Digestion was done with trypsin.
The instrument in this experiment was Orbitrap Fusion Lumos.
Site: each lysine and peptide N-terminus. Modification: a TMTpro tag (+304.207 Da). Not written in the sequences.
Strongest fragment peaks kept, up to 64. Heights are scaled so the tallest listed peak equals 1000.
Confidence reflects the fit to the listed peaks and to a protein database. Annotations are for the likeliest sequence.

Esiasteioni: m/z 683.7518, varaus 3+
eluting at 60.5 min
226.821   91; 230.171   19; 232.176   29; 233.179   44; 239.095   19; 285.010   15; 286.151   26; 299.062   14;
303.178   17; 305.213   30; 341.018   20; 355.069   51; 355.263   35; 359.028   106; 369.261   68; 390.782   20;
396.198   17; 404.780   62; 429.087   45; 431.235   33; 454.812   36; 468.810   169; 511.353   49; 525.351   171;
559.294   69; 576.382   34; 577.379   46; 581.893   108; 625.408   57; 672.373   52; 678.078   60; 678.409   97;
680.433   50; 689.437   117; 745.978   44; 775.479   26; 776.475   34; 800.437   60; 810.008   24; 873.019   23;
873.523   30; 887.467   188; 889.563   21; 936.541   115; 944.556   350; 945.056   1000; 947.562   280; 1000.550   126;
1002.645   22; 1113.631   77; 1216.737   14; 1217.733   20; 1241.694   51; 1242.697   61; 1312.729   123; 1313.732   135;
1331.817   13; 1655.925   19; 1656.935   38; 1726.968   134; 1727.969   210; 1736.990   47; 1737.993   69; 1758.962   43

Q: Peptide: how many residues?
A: The peptide is 12 residues long.

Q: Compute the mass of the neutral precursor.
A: Computed: 2048.234 Da. Method: (m/z − 1.00728) × 3.

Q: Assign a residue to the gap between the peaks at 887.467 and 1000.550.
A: The match is leucine or isoleucine (L/I): gap 113.083, residue mass 113.084.

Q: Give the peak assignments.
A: 303.178 (y2); 431.235 (y3); 559.294 (y4); 672.373 (y5); 800.437 (y6); 887.467 (y7); 1000.550 (y8); 1113.631 (y9); 1241.694 (y10); 1312.729 (y11); 369.261 (b1^2); 404.780 (b2^2); 468.810 (b3^2); 525.351 (b4^2); 581.893 (b5^2); 625.408 (b6^2); 689.437 (b7^2); 745.978 (b8^2); 810.008 (b9^2); 286.151 (y2-17); 680.433 (b7-18^2); 678.078 (prec-17^3); 305.213 (tag ion); 678.409 (prec-17^3 iso1); 1242.697 (y10 iso1); 1313.732 (y11 iso1)

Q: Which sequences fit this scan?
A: KAQLLSQIQQQR
Conf.: 0.99

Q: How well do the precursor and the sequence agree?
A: The calculated m/z equals 683.7523; accordingly, the error equals -0.8 ppm.

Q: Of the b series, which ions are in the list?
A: b1, b2, b3, b4, b5, b6, b7, b8 and b9.

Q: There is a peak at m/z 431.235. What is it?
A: For m/z 431.235, the assignment is y3: the last 3 residues (QQR), charge 1+.